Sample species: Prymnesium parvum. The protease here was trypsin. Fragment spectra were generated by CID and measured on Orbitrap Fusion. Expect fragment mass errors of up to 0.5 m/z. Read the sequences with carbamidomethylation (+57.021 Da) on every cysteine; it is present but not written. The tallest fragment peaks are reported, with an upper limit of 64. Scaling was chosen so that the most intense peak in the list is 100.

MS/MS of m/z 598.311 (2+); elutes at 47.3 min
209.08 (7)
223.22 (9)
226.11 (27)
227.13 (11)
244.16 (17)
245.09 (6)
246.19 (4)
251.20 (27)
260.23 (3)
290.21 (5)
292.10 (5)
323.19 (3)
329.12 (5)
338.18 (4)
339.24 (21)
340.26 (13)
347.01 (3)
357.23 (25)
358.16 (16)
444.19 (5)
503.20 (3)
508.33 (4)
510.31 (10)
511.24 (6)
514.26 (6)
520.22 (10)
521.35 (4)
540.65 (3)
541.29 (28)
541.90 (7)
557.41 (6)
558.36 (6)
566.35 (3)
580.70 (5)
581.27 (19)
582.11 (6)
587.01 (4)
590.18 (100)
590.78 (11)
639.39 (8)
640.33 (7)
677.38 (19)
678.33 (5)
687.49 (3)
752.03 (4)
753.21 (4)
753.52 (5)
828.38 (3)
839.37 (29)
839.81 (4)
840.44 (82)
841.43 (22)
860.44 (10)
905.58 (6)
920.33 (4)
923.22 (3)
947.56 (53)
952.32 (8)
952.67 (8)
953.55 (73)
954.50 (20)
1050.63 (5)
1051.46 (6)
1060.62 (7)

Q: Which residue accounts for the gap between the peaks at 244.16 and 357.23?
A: A residue mass of 113.08, that of leucine or isoleucine (L/I), matches the observed gap of 113.07.

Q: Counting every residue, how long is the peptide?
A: It has 10 residues.

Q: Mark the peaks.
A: y3 347.01 | y4 510.31 | y5 639.39 | y7 839.37 | y9++ 541.29 | b2 244.16 | b3 357.23 | b4 444.19 | b5 557.41 | b2-H2O 226.11 | b3-H2O 339.24 | precursor-NH3++ 590.18

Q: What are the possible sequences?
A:
  DKISLEYAEK (99%)

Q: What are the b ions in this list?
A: b2, b3, b4 and b5.